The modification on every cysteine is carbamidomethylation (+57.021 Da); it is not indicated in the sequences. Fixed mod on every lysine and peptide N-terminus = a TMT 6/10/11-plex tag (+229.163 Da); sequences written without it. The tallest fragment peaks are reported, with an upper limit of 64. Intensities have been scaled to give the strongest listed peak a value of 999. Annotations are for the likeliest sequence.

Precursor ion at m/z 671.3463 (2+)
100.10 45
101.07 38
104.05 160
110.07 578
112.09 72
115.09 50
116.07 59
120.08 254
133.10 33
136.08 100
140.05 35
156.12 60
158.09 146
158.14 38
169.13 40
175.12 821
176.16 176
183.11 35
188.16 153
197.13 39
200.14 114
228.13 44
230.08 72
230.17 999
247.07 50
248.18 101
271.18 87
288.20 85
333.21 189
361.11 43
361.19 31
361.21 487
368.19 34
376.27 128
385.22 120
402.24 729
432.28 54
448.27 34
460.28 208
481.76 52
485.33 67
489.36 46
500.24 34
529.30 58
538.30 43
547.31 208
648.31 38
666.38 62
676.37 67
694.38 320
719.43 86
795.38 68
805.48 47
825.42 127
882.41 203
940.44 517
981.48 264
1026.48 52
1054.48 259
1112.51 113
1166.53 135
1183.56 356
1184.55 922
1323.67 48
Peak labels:
y1: 175.12
y2: 288.20
y3: 402.24
y5: 648.31
y6: 795.38
y7: 882.41
y8: 981.48
b1: 361.21
b2: 460.28
b3: 547.31
b4: 694.38
b5: 825.42
b6: 940.44
b7: 1054.48
y1-NH3: 158.09
y2-NH3: 271.18
y3-NH3: 385.22
y4-NH3: 500.24
b3-H2O: 529.30
b4-H2O: 676.37
a1: 333.21
a2: 432.28
a4: 666.38
a7: 1026.48
int NI-CO: 200.14
int NI: 228.13
int DN: 230.08
int MD: 247.07
int MDN: 361.11
Imm-M: 104.05
Imm-R-NH3: 112.09
Imm-F: 120.08
intact tag: 230.17
Hits:
#1 MVSFMDNIR (confidence 99%)
Molecular formula: C55[13C]4H97N14[15N]O16S2 | Monoisotopic mass: 1340.6784 Da | Intensity explained: 65% | Source protein: Uncharacterized protein (NEMVEDRAFT_v1g189134, A7SF49) | Position in protein: 237-245 | Precursor neutral mass: 1340.678 Da | Order not fixed by the main ion series: none

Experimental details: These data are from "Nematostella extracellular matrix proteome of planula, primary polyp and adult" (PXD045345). Taxon: Nematostella vectensis. Conditions of this sample: material: decellularized mesoglea (extracellular matrix). The proteins had been digested by trypsin. MS used: Q Exactive.